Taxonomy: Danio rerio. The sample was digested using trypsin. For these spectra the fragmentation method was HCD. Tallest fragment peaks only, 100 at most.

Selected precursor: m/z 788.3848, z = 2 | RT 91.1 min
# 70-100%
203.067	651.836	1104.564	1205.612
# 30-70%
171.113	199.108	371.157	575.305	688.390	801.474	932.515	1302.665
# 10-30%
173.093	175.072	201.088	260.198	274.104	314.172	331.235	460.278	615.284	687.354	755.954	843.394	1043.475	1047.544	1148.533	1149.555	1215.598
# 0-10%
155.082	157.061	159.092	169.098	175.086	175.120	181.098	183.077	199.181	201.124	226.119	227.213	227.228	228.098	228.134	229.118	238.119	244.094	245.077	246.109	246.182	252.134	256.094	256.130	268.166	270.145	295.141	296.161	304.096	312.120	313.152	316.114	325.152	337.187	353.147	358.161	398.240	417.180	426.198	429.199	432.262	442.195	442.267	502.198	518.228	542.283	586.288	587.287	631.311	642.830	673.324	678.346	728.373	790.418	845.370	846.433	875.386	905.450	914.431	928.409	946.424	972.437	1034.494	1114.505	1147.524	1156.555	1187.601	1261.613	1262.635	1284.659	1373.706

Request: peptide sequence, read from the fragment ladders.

The precursor appears at m/z 788.3848 with charge 2+; its neutral mass is 1574.755 Da.

y series, C-terminal residue first, counted from water plus a proton (19.018):
y2 260.198: +241.180 = a gap (could be K + L/I, in either order)
y3 331.235: +71.037 = A
y4 460.278: +129.043 = E
y5 575.305: +115.027 = D
y6 688.390: +113.085 = L/I
y7 801.474: +113.084 = L/I
y8 932.515: +131.041 = M
y9 1047.544: +115.029 = D
y10 1104.564: +57.020 = G
y11 1205.612: +101.048 = T
y12 1302.665: +97.053 = P
y13 1373.706: +71.041 = A
MH+ - last y ion: 202.06 = a gap (could be D + S, in either order)

b ions read from the N-terminal end; the starting point is a proton (1.007):
b2 203.067: +202.060 = a gap (could be A + M, or C + V, or D + S, in either order)
b3 274.104: +71.037 = A
b4 371.157: +97.053 = P

What the steps support is <gap 202.060>APTGDMLLDEA<gap 241.180>; they leave the rest open. Any L could be I.

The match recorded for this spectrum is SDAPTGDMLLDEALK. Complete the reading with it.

SD weighs 202.059, for the gap of 202.060.
LK weighs 241.179, for the gap of 241.180.
Peptide mass: 1574.750 Da (calculated).

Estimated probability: 99%
Matched peaks:
169.098	internal AP
171.113	internal PT-CO
173.093	internal EA-CO
175.072	a2
181.098	internal PT-H2O
183.077	internal EA-H2O
199.108	internal PT
201.088	internal EA
201.124	internal LD-CO
203.067	b2
229.118	internal LD
238.119	internal PTG-H2O
245.077	internal DE
246.109	a3
252.134	internal APT-H2O
256.094	b3-H2O
256.130	internal PTG
260.198	y2
270.145	internal APT
274.104	b3
296.161	internal EAL-H2O
304.096	internal GDM
314.172	internal EAL
316.114	internal DEA
331.235	y3
353.147	b4-H2O
358.161	internal LDE
371.157	b4
417.180	internal GDML
429.199	internal LDEA
442.267	y4-H2O
460.278	y4
502.198	internal PTGDM
575.305	y5
615.284	internal PTGDML
642.830	y12-H2O^2
651.836	y12^2
678.346	y13-H2O^2
687.354	y13^2
688.390	y6
801.474	y7
932.515	y8
1047.544	y9
1104.564	y10
1187.601	y11-H2O
1205.612	y11
1284.659	y12-H2O
1302.665	y12
1373.706	y13